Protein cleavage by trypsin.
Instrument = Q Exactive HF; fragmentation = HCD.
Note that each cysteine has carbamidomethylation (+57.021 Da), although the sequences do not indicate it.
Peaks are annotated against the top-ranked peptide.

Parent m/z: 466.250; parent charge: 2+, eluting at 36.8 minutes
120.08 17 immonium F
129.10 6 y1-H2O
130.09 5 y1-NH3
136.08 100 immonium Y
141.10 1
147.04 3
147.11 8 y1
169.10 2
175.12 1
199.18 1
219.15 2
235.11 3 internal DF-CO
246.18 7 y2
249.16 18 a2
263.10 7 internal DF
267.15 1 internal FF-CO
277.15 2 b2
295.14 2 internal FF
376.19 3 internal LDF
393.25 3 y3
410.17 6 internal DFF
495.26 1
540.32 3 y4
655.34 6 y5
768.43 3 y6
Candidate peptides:
#1 YLDFFVK (prob. 99%)
Explained intensity: 95%
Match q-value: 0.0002
Neutral mass: 930.485 Da